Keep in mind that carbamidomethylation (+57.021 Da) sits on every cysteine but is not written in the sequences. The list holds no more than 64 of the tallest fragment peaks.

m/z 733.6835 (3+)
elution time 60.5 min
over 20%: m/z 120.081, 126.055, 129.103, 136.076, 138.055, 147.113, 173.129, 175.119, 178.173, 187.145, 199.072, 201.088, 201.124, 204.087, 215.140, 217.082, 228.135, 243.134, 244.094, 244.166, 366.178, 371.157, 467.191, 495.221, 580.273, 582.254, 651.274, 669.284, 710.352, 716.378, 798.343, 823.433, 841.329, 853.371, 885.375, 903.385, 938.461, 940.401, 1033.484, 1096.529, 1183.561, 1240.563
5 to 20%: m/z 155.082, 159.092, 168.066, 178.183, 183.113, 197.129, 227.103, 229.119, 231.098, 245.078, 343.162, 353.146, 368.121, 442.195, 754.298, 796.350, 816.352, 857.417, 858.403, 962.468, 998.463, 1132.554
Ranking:
* DLHESSFSLSGSQ(+0.98)IDDHVPK: highly likely, 95%
Monoisotopic mass: 2198.0128 Da | Precursor mass error: +7.2 ppm | Intensity explained: 42% | Bond coverage: 13 of 19 | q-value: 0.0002 | Precursor neutral mass: 2198.029 Da | Order not shown by the fragments: D1-L2, G11-Q13, D15-V18
Annotation: [(120.081, "imm. F"), (129.103, "y1-H2O"), (147.113, "y1"), (201.124, "a2"), (229.119, "b2"), (244.166, "y2"), (366.178, "b3"), (368.121, "int DDH"), (467.191, "int DDHV"), (495.221, "b4"), (582.254, "b5"), (651.274, "b6-H2O"), (669.284, "b6"), (710.352, "y6"), (798.343, "b7-H2O"), (816.352, "b7"), (823.433, "y7"), (885.375, "b8-H2O"), (903.385, "b8"), (998.463, "b9-H2O"), (1096.529, "y10"), (1183.561, "y11")]

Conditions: Recorded for this sample: organism: Mus musculus; material: brain; treatment: sialidase. Digest: trypsin. Tandem mass spectra were obtained on Orbitrap Fusion Lumos by means of HCD fragmentation.